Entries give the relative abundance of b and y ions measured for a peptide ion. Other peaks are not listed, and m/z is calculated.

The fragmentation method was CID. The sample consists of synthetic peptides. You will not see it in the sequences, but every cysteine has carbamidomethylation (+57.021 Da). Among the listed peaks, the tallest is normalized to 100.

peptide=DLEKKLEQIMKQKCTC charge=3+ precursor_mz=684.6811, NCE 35
229.118 -- 11 (b2+)
280.096 -- 14 (y2+)
348.644 -- 1 (y5++)
358.161 -- 9 (b3+)
364.221 -- 1 (b6++)
412.691 -- 8 (y6++)
428.742 -- 2 (b7++)
440.127 -- 19 (y3+)
478.212 -- 10 (y7++)
486.256 -- 4 (b4+)
492.772 -- 4 (b8++)
534.754 -- 6 (y8++)
549.314 -- 10 (b9++)
568.222 -- 27 (y4+)
598.783 -- 15 (y9++)
614.351 -- 23 (b5+)
614.834 -- 23 (b10++)
663.304 -- 34 (y10++)
696.280 -- 19 (y5+)
719.846 -- 42 (y11++)
727.435 -- 11 (b6+)
742.911 -- 11 (b12++)
783.894 -- 100 (y12++)
806.958 -- 26 (b13++)
824.375 -- 62 (y6+)
847.941 -- 85 (y13++)
856.477 -- 24 (b7+)
886.974 -- 11 (b14++)
912.462 -- 53 (y14++)
937.497 -- 89 (b15++)
955.416 -- 42 (y7+)
984.536 -- 9 (b8+)
1068.500 -- 9 (y8+)
1097.620 -- 9 (b9+)
1196.558 -- 2 (y9+)
1228.661 -- 9 (b10+)
1325.601 -- 1 (y10+)
1356.755 -- 2 (b11+)
1438.685 -- 1 (y11+)
1484.814 -- 1 (b12+)

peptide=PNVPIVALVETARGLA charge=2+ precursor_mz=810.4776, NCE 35
260.160 -- 1 (y3+)
311.171 -- 19 (b3+)
408.224 -- 1 (b4+)
416.262 -- 3 (y4+)
465.274 -- 1 (y9++)
487.299 -- 2 (y5+)
500.793 -- 1 (y10++)
521.308 -- 3 (b5+)
550.327 -- 1 (y11++)
588.346 -- 9 (y6+)
606.869 -- 1 (y12++)
620.377 -- 7 (b6+)
655.396 -- 2 (y13++)
680.901 -- 11 (b13++)
691.414 -- 5 (b7+)
704.930 -- 3 (y14++)
709.412 -- 5 (b14++)
717.389 -- 16 (y7+)
765.954 -- 13 (b15++)
804.498 -- 1 (b8+)
816.457 -- 12 (y8+)
903.566 -- 5 (b9+)
929.541 -- 15 (y9+)
1000.579 -- 25 (y10+)
1032.609 -- 4 (b10+)
1099.647 -- 13 (y11+)
1133.656 -- 2 (b11+)
1204.694 -- 1 (b12+)
1212.731 -- 4 (y12+)
1309.784 -- 100 (y13+)
1360.795 -- 1 (b13+)
1408.852 -- 4 (y14+)
1417.816 -- 1 (b14+)
1522.895 -- 1 (y15+)

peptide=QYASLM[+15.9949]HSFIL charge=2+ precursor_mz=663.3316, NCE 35
245.186 -- 10 (y2+)
292.129 -- 4 (b2+)
363.166 -- 4 (b3+)
392.254 -- 2 (y3+)
424.192 -- 1 (b7++)
450.198 -- 1 (b4+)
467.708 -- 1 (b8++)
479.286 -- 1 (y4+)
517.771 -- 3 (y9++)
541.242 -- 21 (b9++)
563.282 -- 2 (b5+)
597.784 -- 100 (b10++)
599.302 -- 5 (y10++)
616.345 -- 1 (y5+)
710.318 -- 1 (b6+)
763.381 -- 6 (y6+)
847.377 -- 1 (b7+)
876.465 -- 4 (y7+)
934.409 -- 1 (b8+)
963.497 -- 5 (y8+)
1034.534 -- 9 (y9+)
1081.477 -- 15 (b9+)
1197.597 -- 1 (y10+)